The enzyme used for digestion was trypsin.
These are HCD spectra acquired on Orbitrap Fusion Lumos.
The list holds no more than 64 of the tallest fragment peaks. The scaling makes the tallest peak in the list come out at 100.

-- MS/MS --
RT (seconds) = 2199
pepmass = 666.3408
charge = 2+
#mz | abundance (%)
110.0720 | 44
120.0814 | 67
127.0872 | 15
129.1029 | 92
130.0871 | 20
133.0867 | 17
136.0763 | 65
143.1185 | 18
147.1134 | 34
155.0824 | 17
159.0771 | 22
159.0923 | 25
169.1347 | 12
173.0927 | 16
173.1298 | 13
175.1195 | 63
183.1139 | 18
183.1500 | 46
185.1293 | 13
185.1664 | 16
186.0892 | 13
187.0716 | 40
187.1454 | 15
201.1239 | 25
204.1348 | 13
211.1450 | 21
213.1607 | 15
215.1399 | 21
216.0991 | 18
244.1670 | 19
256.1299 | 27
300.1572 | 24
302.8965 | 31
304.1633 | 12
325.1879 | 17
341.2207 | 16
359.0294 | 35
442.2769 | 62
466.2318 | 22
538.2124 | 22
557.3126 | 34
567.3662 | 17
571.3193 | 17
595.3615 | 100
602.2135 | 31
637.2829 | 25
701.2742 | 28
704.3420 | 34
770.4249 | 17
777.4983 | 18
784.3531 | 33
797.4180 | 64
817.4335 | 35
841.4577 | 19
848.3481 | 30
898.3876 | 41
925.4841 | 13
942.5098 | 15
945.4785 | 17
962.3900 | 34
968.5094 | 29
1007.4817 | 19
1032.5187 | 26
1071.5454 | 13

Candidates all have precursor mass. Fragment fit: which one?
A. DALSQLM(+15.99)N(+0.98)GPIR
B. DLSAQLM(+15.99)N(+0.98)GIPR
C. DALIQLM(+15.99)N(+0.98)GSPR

Option: A; peptide: DALSQLM(+15.99)N(+0.98)GPIR.

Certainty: very strong, 99%
Fragment matches:
159.0771: a2
175.1195: y1
187.0716: b2
300.1572: b3
442.2769: y4
557.3126: y5
704.3420: y6
817.4335: y7
945.4785: y8
1032.5187: y9